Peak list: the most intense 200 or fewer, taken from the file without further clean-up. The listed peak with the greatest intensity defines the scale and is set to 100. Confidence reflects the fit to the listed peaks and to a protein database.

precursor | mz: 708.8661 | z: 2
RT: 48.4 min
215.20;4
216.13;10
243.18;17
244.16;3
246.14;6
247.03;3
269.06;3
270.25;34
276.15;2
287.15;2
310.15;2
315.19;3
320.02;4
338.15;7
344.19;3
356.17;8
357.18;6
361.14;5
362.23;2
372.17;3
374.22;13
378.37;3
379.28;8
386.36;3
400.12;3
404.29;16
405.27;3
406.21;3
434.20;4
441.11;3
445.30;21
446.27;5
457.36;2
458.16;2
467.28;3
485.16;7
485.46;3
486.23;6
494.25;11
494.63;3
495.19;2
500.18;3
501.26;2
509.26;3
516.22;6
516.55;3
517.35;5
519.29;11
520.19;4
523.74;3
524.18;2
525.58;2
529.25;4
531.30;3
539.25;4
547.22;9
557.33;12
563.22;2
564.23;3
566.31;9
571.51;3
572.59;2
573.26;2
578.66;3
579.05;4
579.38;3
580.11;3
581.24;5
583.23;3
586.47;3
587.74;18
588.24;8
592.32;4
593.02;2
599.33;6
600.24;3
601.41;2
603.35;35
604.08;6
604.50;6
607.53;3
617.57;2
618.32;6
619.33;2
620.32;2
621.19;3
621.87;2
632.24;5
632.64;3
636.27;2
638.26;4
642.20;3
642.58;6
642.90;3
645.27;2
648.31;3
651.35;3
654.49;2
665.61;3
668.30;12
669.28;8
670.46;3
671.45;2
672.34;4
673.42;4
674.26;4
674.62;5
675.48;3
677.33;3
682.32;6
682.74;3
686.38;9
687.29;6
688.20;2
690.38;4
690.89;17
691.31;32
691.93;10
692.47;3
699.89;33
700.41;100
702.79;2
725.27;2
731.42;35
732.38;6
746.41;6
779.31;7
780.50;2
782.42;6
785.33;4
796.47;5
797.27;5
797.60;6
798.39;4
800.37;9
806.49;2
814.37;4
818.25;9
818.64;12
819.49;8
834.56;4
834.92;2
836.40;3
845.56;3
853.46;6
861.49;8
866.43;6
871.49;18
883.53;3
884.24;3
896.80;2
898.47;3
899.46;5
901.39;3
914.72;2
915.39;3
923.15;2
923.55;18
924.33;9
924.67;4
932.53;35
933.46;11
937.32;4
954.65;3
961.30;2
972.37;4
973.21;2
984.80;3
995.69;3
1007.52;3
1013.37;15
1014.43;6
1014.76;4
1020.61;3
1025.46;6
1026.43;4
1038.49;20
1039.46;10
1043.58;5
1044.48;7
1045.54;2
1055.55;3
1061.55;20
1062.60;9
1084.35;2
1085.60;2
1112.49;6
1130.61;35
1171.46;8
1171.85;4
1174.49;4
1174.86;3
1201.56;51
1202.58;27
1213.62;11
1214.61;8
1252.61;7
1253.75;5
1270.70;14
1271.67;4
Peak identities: y2 +VK at 246.14 | y3 +Q at 374.22 | y4 +A at 445.30 | y6 +SA at 603.35 | y8 +GA at 731.42 | y10 +NS at 932.53 | y11 +E at 1061.55 | y12²⁺ +L at 587.74 | b2 +EL at 243.18 | b3 +L at 356.17 | b5 +EN at 599.33 | b6 +S at 686.38 | b8 +GA at 814.37 | b9 +S at 901.39 | b12 +AAQ at 1171.46 | b4-H2O at 467.28 | b6-H2O at 668.30 | b13-H2O at 1252.61 | a2 at 215.20 | b13 or y13-NH3 at 1270.70 | parent-H2O²⁺ at 699.89 | y4+i at 446.27 | b5+i at 600.24 | y8+i at 732.38 | y10+i at 933.46 | y11+i at 1062.60 | b13-H2O+i at 1253.75
Potential peptides: {"ELLENSGASAAQVK": 0.99}
Modifications: none
Molecular formula: C59H101N17O23
Calculated monoisotopic mass: 1415.7256 Da
Precursor error: -5.6 ppm
Share of listed intensity explained: 25%
Backbone bonds with an ion: 10 of 13
Source protein: Vacuolar protein sorting-associated protein 45 (AB1Y20_012903, A0AB34IJQ6)
Residues: 535-548
Precursor neutral mass: 1415.718 Da

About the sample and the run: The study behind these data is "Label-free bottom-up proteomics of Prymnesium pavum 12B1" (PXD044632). This sample is of Prymnesium parvum origin. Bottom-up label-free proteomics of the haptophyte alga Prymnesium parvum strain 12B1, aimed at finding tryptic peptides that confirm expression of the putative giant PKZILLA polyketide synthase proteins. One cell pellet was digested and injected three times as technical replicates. Experimental condition: strain: 12B1; material: lyophilized cell pellet; extract: tryptic peptides (urea/SDS lysate). Proteins were subjected to digestion with trypsin. Fragmentation was carried out by CID, with Orbitrap Fusion as the instrument. Fragment tolerance: 0.5 m/z.